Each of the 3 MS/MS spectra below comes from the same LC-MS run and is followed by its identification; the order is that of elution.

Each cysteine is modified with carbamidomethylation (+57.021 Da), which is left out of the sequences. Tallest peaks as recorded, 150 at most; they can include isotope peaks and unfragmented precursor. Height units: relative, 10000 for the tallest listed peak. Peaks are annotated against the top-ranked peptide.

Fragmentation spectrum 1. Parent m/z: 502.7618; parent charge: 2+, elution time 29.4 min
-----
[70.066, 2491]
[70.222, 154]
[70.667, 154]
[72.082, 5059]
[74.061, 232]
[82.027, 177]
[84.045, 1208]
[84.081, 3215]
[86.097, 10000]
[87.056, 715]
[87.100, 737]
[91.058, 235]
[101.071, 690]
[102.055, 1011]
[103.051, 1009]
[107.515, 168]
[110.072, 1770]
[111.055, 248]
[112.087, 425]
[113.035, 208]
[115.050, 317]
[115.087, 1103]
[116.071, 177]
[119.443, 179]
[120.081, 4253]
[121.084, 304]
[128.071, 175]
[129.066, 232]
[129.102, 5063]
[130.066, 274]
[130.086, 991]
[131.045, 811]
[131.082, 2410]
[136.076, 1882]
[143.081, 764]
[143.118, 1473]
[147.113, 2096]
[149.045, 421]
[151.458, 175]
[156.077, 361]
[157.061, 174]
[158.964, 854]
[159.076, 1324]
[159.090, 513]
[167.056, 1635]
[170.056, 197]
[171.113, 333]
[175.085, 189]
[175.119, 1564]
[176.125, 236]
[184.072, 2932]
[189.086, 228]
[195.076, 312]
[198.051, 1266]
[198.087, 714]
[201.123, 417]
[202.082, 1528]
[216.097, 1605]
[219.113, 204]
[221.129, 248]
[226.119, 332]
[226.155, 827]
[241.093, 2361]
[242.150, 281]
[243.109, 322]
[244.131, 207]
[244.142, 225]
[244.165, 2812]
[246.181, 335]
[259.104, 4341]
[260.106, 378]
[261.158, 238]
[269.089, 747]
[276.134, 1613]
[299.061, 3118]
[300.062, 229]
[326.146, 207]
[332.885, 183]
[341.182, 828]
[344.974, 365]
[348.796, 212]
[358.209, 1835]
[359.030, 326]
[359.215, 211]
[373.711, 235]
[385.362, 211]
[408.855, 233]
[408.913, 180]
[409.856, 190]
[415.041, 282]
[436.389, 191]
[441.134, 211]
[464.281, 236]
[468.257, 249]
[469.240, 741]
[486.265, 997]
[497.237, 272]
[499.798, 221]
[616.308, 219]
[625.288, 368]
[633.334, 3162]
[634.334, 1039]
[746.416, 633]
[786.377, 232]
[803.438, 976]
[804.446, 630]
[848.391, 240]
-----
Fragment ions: P immonium at 70.066; Q-NH3 immonium at 84.045; K-NH3 immonium at 84.081; L/I immonium at 86.097; N immonium at 87.056; L/I immonium iso1 at 87.100; Q immonium at 101.071; a1 at 103.051; F immonium at 120.081; F immonium iso1 at 121.084; int(AG) at 129.066; y1-H2O at 129.102; y1-NH3 at 130.086; b1 at 131.045; int(GL-CO) at 143.118; y1 at 147.113; int(GL) at 171.113; b2-H2O at 184.072; b2 at 202.082; y2-H2O at 226.155; b3-H2O at 241.093; int(AGL) at 242.150; int(QN) at 243.109; y2 at 244.165; b3 at 259.104; b3 iso1 at 260.106; int(LF) at 261.158; int(FQ) at 276.134; y3-NH3 at 341.182; y3 at 358.209; y3 iso1 at 359.215; y6++ at 373.711; y4-H2O at 468.257; y4-NH3 at 469.240; y4 at 486.265; y5-NH3 at 616.308; y5 at 633.334; y5 iso1 at 634.334; y6 at 746.416; y7 at 803.438; y7 iso1 at 804.446
Likeliest peptide: [Carbamyl]-SAGLFQNPK, high
Modified residues: carbamylation on the N-terminus | Observed mass: 1003.509 Da | Order not fixed by the main ion series: none

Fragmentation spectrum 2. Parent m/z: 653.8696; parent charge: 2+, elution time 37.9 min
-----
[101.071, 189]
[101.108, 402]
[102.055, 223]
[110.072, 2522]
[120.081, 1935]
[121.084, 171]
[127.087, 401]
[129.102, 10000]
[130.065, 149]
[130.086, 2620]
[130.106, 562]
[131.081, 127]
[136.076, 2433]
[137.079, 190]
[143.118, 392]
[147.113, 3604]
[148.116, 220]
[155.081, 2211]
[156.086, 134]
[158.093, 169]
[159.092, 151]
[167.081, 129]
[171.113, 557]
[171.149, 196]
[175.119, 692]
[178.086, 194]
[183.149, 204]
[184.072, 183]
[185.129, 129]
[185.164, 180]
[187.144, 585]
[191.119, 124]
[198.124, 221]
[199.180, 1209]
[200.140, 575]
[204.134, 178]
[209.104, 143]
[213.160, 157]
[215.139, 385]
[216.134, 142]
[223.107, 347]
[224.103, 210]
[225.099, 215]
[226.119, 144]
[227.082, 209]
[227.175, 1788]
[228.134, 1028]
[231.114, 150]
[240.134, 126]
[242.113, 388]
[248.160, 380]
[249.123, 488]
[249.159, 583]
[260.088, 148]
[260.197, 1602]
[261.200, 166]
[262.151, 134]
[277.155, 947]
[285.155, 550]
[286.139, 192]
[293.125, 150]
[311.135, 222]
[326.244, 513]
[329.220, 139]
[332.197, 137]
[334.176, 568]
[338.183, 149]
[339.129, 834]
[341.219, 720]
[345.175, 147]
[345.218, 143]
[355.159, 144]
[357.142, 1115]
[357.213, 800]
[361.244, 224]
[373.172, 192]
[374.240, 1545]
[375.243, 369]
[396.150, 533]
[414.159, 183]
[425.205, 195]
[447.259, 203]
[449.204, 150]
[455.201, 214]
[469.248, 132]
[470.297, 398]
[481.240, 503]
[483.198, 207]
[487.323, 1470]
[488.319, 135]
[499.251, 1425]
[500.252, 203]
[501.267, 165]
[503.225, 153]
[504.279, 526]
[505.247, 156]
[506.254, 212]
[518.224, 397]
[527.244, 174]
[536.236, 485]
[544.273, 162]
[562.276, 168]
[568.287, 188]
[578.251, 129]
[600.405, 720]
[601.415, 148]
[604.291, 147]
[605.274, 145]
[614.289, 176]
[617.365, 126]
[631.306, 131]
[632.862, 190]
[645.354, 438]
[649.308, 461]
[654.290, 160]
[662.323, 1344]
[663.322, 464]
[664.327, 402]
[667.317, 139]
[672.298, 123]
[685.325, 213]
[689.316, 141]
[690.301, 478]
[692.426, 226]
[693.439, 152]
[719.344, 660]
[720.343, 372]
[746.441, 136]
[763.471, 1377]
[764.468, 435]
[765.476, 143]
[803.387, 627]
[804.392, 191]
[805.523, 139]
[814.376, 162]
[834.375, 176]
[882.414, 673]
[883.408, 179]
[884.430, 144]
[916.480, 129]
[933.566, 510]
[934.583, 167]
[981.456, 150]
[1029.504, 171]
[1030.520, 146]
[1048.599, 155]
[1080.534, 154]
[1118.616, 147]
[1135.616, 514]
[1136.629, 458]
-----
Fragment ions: K immonium at 101.108; y1-H2O at 129.102; y1-NH3 at 130.086; y1-H2O iso1 at 130.106; Y immonium at 136.076; Y immonium iso1 at 137.079; y1 at 147.113; y1 iso1 at 148.116; b2-NH3 at 242.113; int(SDG) at 260.088; y2 at 260.197; y2 iso1 at 261.200; int(DGI) at 286.139; int(GIY) at 334.176; int(IIN) at 341.219; b3-NH3 at 357.142; y3-NH3 at 357.213; int(SDGI) at 373.172; y3 at 374.240; y3 iso1 at 375.243; b4-NH3 at 414.159; int(GIYI) at 447.259; int(DGIY) at 449.204; y4-NH3 at 470.297; y4 at 487.323; int(YIIN) at 504.279; b5-NH3 at 527.244; b5 at 544.273; y5 at 600.405; precursor-NH3++ at 645.354; b6-H2O at 689.316; b6-NH3 at 690.301; y6-NH3 at 746.441; y6 at 763.471; y6 iso1 at 764.468; y6 iso2 at 765.476; b7-NH3 at 803.387; b7-NH3 iso1 at 804.392; b8-NH3 at 916.480; y8 at 933.566; b9-NH3 at 1030.520; y9 at 1048.599; y10-NH3 at 1118.616
Likeliest peptide: [Carbamyl]-KSDGIYIINLK, high
Modified residues: carbamylation on the N-terminus | Observed mass: 1305.725 Da | Order not fixed by the main ion series: K1-S2, G4-I5

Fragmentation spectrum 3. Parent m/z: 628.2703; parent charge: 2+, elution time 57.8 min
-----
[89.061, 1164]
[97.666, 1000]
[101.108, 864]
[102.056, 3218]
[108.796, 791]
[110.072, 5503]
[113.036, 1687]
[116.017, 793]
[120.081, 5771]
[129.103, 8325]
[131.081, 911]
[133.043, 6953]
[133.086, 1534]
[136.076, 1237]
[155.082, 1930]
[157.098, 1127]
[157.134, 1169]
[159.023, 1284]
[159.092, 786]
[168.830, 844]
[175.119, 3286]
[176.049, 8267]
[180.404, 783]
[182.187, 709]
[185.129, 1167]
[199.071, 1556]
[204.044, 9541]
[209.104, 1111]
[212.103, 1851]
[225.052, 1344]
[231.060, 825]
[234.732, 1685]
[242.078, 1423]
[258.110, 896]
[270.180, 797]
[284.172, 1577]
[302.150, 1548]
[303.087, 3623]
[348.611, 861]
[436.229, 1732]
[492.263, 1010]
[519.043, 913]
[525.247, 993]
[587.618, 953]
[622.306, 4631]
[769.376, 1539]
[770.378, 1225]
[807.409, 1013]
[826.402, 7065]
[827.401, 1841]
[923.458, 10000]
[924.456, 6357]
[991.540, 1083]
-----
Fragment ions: E immonium at 102.056; F immonium at 120.081; C(cam) immonium at 133.043; int(PG) at 155.082; W immonium at 159.092; y1 at 175.119; a1 at 176.049; b1 at 204.044; int(PGF) at 302.150; y3 at 436.229; y4 at 622.306; y5 at 769.376; y5 iso1 at 770.378; y6 at 826.402; y6 iso1 at 827.401; y7 at 923.458; y7 iso1 at 924.456
Likeliest peptide: [Carbamyl]-CEPGFWNFR, high
Modified residues: carbamylation on the N-terminus | Observed mass: 1254.526 Da | Order not fixed by the main ion series: N7-F8

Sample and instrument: Species: Homo sapiens. Recorded for this sample: material: lung tissue; clinical group: adjacent non-tumor lung; method: label-free LC-MS/MS, Q Exactive, basic reversed-phase fractionation; fraction: bRPLC fraction 11. The peptides come from proteins digested with trypsin. The technique used to fragment the peptides was HCD.